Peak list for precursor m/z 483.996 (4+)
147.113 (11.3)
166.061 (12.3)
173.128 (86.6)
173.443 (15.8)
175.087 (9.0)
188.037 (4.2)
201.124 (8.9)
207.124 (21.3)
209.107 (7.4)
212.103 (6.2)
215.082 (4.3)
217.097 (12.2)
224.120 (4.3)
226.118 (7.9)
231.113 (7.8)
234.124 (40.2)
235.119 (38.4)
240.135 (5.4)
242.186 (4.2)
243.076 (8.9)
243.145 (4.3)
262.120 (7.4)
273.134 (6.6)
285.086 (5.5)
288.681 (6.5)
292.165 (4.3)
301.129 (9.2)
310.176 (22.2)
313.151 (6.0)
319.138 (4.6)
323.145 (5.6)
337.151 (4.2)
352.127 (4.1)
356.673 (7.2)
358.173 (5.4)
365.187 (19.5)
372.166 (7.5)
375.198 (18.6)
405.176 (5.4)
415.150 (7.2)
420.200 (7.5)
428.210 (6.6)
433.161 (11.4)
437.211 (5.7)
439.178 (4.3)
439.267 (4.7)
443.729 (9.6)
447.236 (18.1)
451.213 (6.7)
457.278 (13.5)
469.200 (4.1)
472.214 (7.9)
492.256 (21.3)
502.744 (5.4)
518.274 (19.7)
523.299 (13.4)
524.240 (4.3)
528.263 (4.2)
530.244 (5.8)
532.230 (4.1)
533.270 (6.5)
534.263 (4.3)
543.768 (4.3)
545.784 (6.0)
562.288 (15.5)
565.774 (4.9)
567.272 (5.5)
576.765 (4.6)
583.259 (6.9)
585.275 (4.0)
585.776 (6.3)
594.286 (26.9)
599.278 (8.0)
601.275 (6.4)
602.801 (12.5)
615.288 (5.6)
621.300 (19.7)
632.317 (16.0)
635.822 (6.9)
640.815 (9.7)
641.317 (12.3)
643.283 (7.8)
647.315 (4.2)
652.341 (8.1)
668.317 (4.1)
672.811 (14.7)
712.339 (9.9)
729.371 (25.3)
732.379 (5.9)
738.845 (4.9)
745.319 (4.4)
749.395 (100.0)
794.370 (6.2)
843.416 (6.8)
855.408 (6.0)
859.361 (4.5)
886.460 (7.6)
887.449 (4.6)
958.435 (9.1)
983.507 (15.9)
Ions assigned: 147.11 = y1, 173.13 = a2, 201.12 = b2, 224.12 = y3++, 292.17 = y2-H2O, 310.18 = y2, 323.15 = internal NAH, 356.67 = y6-NH3++, 358.17 = internal NKD, 365.19 = y6++, 372.17 = internal AHY, 405.18 = internal QFE, 420.20 = internal PNAH, 439.27 = b4-H2O, 447.24 = y3, 457.28 = b4, 472.21 = internal NKDN, 518.27 = y4, 533.27 = internal KQFE, 543.77 = y9++, 545.78 = b9++, 583.26 = internal PNAHY, 594.29 = b10-NH3++, 602.80 = b10++, 615.29 = y5-NH3, 632.32 = y5, 712.34 = y6-NH3, 729.37 = y6, 738.85 = y12++, 794.37 = y13-NH3++, 843.42 = y7, 958.44 = y8
Possible identities:
1) SLKQFENKDNPNAHYK (prob. 99%)
Modifications: none
Formula: C85H129N25O27
Matched intensity: 37%
Bond coverage: 11 of 15
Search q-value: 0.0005
Protein match: Cysteine synthase (cysK, Q186F0)
Location: 141-156
Organism: Clostridioides difficile
Measured neutral mass: 1931.955 Da
Residues whose order the peaks leave open: S1-L2, K3-Q4, F5-N7
Probably mixed in: NFGM(+15.99)PHPEGYRK, charge 3, m/z 483.56; its peaks: 262.12 = b2, 319.14 = b3, 523.30 = y4, 652.34 = y5, 749.40 = y6, 886.46 = y7, 983.51 = y8

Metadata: Sample from Clostridioides difficile 630. Recorded for this sample: strain: 630; material: cell lysate; extract: RNA-bait pull-down eluate (streptavidin beads). Enzyme used for proteolysis: trypsin. Peptides were fragmented with HCD and the spectra were recorded on Orbitrap Fusion.